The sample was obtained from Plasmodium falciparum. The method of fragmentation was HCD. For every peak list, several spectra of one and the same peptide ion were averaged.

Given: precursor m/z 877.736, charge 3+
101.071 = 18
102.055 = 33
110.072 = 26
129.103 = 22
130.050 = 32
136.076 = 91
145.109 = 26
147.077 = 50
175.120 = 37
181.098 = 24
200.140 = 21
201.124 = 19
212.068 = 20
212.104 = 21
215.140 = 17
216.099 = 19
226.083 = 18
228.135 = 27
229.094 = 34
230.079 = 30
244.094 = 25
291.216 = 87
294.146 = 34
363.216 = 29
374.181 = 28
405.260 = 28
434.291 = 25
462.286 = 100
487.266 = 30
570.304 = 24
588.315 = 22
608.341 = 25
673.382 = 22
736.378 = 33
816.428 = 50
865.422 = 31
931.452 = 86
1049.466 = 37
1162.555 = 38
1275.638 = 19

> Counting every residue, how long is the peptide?
The peptide is 21 residues long.

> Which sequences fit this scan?
* (+144.10)-NDLTLDDPTELIS(+79.97)DEGNNYLR (very high, 99%)

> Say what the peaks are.
imm. Y at 136.076, b7 at 931.452, b6 at 816.428, y10-98 at 1162.555, y1 at 175.120, y9-98 at 1049.466, imm. E at 102.055, y6 at 736.378, y7 at 865.422, b3 at 487.266, b2 at 374.181, whole tag at 145.109, b4-18 at 570.304, b4 at 588.315, y11-98 at 1275.638